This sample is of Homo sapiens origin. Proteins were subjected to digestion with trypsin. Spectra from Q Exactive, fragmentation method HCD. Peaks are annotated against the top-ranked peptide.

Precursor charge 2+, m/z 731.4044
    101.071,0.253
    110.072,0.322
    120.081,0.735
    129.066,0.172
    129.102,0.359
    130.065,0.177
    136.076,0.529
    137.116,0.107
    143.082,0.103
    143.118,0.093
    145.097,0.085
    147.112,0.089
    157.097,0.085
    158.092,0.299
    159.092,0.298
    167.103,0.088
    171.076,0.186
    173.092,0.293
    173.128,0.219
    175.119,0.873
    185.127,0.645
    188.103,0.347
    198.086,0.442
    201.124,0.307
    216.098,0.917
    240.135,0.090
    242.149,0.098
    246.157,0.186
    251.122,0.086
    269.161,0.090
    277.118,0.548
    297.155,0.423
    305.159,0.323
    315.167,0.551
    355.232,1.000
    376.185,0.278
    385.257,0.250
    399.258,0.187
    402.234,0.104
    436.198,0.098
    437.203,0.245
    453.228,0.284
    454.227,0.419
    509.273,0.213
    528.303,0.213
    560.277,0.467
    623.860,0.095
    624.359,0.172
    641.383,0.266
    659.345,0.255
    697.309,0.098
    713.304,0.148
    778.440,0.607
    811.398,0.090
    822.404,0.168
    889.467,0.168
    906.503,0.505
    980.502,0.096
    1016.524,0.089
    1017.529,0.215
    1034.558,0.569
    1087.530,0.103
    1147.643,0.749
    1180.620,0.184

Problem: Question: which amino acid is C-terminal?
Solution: It is arginine (R).

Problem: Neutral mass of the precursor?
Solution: 1460.794 Da, found by subtracting 1.00728 from the m/z and multiplying the difference by 2.

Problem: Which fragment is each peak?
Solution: y1 at 185.127, y3 at 399.258, y4 at 528.303, y5 at 641.383, y6 at 778.440, y7 at 906.503, y8 at 1034.558, y9 at 1147.643, y10(2+) at 623.860, b2 at 216.098, b3 at 315.167, y5-NH3 at 624.359, y7-NH3 at 889.467, y8-NH3 at 1017.529, y8-NH3(2+) at 509.273, b2-H2O at 198.086, b3-H2O at 297.155, a2 at 188.103, int TV-CO at 173.128, int TV at 201.124, int LQ at 242.149, Q immonium at 101.071, H immonium at 110.072

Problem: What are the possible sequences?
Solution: NTVLQQHLETLR[Label:13C(6)15N(4)], 99%